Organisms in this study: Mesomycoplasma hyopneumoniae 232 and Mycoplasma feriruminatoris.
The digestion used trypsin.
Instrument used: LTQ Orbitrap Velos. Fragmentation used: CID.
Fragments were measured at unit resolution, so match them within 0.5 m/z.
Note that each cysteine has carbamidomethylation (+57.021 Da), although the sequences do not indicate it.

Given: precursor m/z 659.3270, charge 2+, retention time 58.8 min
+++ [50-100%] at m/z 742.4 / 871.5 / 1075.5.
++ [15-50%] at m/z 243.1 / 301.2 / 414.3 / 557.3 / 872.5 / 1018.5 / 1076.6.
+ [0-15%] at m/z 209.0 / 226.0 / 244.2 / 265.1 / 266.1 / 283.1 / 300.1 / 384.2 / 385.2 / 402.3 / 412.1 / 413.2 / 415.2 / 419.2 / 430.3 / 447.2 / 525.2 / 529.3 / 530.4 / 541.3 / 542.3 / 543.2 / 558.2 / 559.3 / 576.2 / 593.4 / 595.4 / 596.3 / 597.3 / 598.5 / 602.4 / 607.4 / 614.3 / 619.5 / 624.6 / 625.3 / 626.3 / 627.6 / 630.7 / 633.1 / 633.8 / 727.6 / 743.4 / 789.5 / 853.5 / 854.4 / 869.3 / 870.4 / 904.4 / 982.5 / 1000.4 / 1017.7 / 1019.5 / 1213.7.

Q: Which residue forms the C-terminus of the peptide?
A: K = lysine.

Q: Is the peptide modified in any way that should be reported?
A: No, nothing to report.

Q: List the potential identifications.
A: NQGFEVNDLGPK
Conf.: 0.99

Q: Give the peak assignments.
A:
- b2-17, 226.0
- b2, 243.1
- y2, 244.2
- b3-17, 283.1
- b3, 300.1
- y3, 301.2
- y4, 414.3
- y4 isotope, 415.2
- a4, 419.2
- b4-17, 430.3
- b4, 447.2
- y5, 529.3
- y5 isotope, 530.4
- b5, 576.2
- y11-18^2, 593.4
- y11^2, 602.4
- y6-17, 626.3
- y7, 742.4
- y7 isotope, 743.4
- y8-18, 853.5
- y8, 871.5
- y8 isotope, 872.5
- b8, 904.4
- b9-17, 1000.4
- y9, 1018.5
- y9 isotope, 1019.5
- y10, 1075.5
- y10 isotope, 1076.6